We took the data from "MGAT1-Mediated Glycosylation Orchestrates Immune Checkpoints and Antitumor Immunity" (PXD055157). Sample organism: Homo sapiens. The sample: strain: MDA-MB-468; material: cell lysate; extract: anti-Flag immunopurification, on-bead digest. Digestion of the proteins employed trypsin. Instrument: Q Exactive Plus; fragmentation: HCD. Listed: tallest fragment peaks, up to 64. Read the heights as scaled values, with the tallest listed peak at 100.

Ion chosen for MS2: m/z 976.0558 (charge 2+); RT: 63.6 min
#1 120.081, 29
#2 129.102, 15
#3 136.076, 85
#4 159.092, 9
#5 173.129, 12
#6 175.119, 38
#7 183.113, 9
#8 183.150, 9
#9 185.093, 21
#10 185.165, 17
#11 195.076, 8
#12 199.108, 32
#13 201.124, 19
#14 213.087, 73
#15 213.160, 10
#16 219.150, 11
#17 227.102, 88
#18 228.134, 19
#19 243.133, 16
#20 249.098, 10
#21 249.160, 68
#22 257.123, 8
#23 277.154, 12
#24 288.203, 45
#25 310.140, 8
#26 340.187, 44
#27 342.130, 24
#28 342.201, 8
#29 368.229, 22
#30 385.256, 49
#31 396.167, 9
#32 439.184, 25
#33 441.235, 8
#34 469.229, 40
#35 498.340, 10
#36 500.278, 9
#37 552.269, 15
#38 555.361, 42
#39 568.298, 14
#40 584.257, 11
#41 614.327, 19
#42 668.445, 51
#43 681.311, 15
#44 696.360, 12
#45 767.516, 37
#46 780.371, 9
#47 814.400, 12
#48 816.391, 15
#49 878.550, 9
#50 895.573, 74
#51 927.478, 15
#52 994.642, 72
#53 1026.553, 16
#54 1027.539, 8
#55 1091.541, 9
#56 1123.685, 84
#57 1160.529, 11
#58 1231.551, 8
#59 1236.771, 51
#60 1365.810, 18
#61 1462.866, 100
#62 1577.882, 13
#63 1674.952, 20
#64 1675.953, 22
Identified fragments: immonium Y (136.08), y1 (175.12), int PD-CO (185.09), int VL-CO (185.17), int PE-CO (199.11), int PD (213.09), int VL (213.16), int PE (227.10), int VQ (228.13), int EL (243.13), a2 (249.16), b2 (277.15), y2 (288.20), int PDP (310.14), int PEL (340.19), int DPE (342.13), int LEV (342.20), y3-NH3 (368.23), y3 (385.26), int PDPE (439.18), int PELE (469.23), y4 (498.34), int PDPEL (552.27), y5 (555.36), int PELEV (568.30), y6 (668.45), int PDPELE (681.31), int PELEVQ (696.36), y7 (767.52), y8-NH3 (878.55), y8 (895.57), y9 (994.64), y10 (1123.69), y11 (1236.77), y12 (1365.81), y13 (1462.87), y14 (1577.88), y15 (1674.95), y15+i (1675.95)
ID: IYPDPELEVQVLGLPIR
Confidence: 99%
Other possibilities: -
Formula: C91H147N21O26; Monoisotopic mass: 1950.0826 Da; Intensity explained: 83%; Observed mass: 1950.097 Da; Order taken from the database: I1-Y2